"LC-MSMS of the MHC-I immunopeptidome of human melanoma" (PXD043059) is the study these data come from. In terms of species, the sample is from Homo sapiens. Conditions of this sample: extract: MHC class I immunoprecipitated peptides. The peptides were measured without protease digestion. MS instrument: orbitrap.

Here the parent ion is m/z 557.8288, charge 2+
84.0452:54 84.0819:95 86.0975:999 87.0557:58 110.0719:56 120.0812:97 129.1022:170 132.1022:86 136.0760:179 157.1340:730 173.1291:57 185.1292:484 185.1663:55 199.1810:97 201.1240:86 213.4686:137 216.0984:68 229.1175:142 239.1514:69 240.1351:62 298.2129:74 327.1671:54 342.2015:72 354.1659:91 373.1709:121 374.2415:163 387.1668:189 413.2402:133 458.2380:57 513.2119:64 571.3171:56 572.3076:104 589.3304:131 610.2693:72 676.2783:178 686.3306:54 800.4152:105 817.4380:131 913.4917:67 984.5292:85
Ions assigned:
  132.1022 y1
  374.2415 y3
  589.3304 y5
  817.4380 y7
  185.1292 b2
  298.2129 b3
  413.2402 b4
  229.1175 y2-17
  571.3171 y5-18
  572.3076 y5-17
  800.4152 y7-17
  913.4917 y8-17
  157.1340 a2
  173.1291 int. IS-28
  201.1240 int. IS
  216.0984 int. SQ
  342.2015 int. LLD
  458.2380 int. SQKN
  84.0452 immonium Q-17
  84.0819 immonium K-17
  86.0975 immonium L/I
  87.0557 immonium N
Best hit: ALLDISQKNL (near certain)
Mods: none; Calculated monoisotopic mass: 1113.6394 Da; Precursor error: +3.3 ppm; Matched intensity: 68%; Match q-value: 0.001; Organism: Homo sapiens; Precursor neutral mass: 1113.643 Da